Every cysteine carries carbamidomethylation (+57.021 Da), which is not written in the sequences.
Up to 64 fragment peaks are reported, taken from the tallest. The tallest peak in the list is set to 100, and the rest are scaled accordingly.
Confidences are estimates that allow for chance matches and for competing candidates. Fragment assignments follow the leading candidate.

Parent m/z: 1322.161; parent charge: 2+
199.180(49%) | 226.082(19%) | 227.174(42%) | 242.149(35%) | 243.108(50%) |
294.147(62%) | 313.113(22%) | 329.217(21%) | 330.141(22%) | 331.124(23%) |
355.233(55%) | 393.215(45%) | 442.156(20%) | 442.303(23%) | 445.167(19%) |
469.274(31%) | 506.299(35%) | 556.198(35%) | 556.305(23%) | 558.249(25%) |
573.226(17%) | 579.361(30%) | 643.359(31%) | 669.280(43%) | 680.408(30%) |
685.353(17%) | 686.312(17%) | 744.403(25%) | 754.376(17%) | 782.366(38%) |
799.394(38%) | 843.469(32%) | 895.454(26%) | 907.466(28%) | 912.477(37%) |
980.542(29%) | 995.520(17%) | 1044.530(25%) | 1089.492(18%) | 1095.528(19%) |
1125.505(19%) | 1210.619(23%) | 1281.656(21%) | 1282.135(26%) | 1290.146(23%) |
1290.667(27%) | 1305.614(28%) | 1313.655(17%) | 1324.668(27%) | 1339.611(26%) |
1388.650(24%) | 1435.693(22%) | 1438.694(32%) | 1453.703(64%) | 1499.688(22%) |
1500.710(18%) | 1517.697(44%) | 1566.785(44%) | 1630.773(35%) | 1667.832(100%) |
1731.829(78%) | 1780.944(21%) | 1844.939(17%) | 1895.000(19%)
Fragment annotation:
m/z 294.147: y2
m/z 393.215: y3
m/z 506.299: y4
m/z 643.359: y5
m/z 744.403: y6
m/z 907.466: y7
m/z 1044.530: y8
m/z 1388.650: y11
m/z 1517.697: y12
m/z 1630.773: y13
m/z 1731.829: y14
m/z 227.174: b2
m/z 355.233: b3
m/z 469.274: b4
m/z 556.305: b5
m/z 685.353: b6
m/z 799.394: b7
m/z 912.477: b8
m/z 329.217: y3-CH4SO
m/z 442.303: y4-CH4SO
m/z 579.361: y5-CH4SO
m/z 680.408: y6-CH4SO
m/z 843.469: y7-CH4SO
m/z 1210.619: y10-CH4SO
m/z 686.312: y11-NH3 2+
m/z 1499.688: y12-H2O
m/z 1566.785: y13-CH4SO
m/z 1667.832: y14-CH4SO
m/z 782.366: b7-NH3
m/z 895.454: b8-NH3
m/z 995.520: b9-H2O
m/z 1453.703: b13-NH3
m/z 199.180: a2
m/z 1290.146: prec-CH4SO 2+
m/z 1313.655: prec-NH3 2+
m/z 242.149: int. LQ
m/z 243.108: int. QN
m/z 313.113: int. NSE-H2O
m/z 330.141: int. QNS
m/z 331.124: int. NSE
m/z 445.167: int. NSEN
Interpretation: LLQNSENITIENTEHYTHLVM(+15.99)K
Reliability: near certain
Modifications: oxidation on M21
Theoretical neutral mass: 2642.3010 Da
Explained intensity: 72%
Backbone bonds with an ion: 17 of 21
Protein: Titin (TTN, Q8WZ42)
Residues: 31595-31616
Measured neutral mass: 2642.307 Da
Residues whose order the peaks leave open: N12-E14, M21-K22

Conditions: The sample material stems from Homo sapiens. The digesting enzyme was trypsin. MS/MS fragmentation: HCD.